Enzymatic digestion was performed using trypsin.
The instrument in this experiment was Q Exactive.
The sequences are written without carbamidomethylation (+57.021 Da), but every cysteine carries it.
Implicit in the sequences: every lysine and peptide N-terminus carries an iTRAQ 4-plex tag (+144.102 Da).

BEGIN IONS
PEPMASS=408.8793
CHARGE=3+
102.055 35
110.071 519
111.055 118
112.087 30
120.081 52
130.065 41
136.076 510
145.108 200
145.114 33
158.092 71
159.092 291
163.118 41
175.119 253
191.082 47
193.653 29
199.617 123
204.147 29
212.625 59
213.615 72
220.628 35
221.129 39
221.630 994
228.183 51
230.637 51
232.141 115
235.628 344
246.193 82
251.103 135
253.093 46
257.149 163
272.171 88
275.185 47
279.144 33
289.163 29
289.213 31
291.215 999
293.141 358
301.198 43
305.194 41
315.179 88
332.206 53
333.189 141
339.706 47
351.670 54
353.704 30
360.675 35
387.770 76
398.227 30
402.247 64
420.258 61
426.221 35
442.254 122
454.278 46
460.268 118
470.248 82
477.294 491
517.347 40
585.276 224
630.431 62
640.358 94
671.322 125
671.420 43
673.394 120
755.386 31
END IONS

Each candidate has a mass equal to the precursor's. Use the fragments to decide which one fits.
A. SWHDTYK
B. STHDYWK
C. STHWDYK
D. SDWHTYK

It is B, STHDYWK.

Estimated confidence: high
Fragment matches:
110.071 Imm-H
136.076 Imm-Y
145.108 whole tag
159.092 Imm-W
204.147 a1
230.637 y2-NH3^2
232.141 b1
235.628 b3^2
253.093 internal-HD
291.215 y1
293.141 b4^2
305.194 a2
315.179 b2-H2O
333.189 b2
442.254 a3
460.268 y2-NH3
470.248 b3
477.294 y2
585.276 b4
640.358 y3
755.386 y4